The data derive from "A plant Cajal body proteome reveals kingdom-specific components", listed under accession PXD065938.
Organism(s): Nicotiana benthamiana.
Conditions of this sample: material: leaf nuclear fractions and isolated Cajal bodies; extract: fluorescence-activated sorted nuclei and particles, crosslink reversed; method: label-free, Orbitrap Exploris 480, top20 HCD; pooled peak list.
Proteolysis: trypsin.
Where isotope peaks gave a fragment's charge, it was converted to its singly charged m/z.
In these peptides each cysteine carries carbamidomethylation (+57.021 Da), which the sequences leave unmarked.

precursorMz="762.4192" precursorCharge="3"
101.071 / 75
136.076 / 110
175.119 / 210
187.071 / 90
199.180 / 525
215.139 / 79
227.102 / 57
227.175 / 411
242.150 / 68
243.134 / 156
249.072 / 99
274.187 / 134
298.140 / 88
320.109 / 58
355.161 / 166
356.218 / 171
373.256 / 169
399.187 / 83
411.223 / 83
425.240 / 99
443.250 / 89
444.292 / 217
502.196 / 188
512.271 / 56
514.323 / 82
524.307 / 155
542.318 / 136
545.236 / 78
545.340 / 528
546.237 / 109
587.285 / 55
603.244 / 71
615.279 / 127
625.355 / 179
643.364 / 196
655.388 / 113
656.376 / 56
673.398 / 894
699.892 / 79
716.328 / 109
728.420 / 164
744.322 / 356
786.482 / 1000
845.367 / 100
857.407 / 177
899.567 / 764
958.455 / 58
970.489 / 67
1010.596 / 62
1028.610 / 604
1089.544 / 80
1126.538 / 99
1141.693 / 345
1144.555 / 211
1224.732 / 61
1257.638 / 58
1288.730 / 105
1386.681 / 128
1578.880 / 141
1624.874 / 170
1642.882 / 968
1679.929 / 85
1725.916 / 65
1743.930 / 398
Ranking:
  ILESVTPEQM[Oxidation]LEILQTAVVR (prob. 99%)
Calculated mass: 2284.2348 Da; Error: +0.4 ppm; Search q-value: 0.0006; Neutral mass: 2284.236 Da; Order not shown by the fragments: P7-Q9
Fragment ions:
101.071 / 75 "imm. Q"
136.076 / 110 "none"
175.119 / 210 "y1"
187.071 / 90 "none"
199.180 / 525 "a2"
215.139 / 79 "LE-CO internal"
227.102 / 57 "PE internal"
227.175 / 411 "b2"
242.150 / 68 "LQ internal"
243.134 / 156 "LE internal"
249.072 / 99 "none"
274.187 / 134 "y2"
298.140 / 88 "none"
320.109 / 58 "none"
355.161 / 166 "PEQ internal"
356.218 / 171 "b3"
373.256 / 169 "y3"
399.187 / 83 "none"
411.223 / 83 "none"
425.240 / 99 "b4-H2O"
443.250 / 89 "b4"
444.292 / 217 "y4"
502.196 / 188 "PEQM[Oxidation] internal"
512.271 / 56 "none"
514.323 / 82 "a5"
524.307 / 155 "b5-H2O"
542.318 / 136 "b5"
545.236 / 78 "none"
545.340 / 528 "y5"
546.237 / 109 "none"
587.285 / 55 "none"
603.244 / 71 "none"
615.279 / 127 "PEQM[Oxidation]L internal"
625.355 / 179 "b6-H2O"
643.364 / 196 "b6"
655.388 / 113 "y6-H2O"
656.376 / 56 "y6-NH3"
673.398 / 894 "y6"
699.892 / 79 "y12-H2O(2+)"
716.328 / 109 "none"
728.420 / 164 "none"
744.322 / 356 "PEQM[Oxidation]LE internal"
786.482 / 1000 "y7"
845.367 / 100 "none"
857.407 / 177 "none"
899.567 / 764 "y8"
958.455 / 58 "none"
970.489 / 67 "none"
1010.596 / 62 "y9-H2O"
1028.610 / 604 "y9"
1089.544 / 80 "none"
1126.538 / 99 "b10-H2O"
1141.693 / 345 "y10"
1144.555 / 211 "b10"
1224.732 / 61 "y11-CH4SO"
1257.638 / 58 "b11"
1288.730 / 105 "y11"
1386.681 / 128 "b12"
1578.880 / 141 "y14-CH4SO"
1624.874 / 170 "y14-H2O"
1642.882 / 968 "y14"
1679.929 / 85 "y15-CH4SO"
1725.916 / 65 "y15-H2O"
1743.930 / 398 "y15"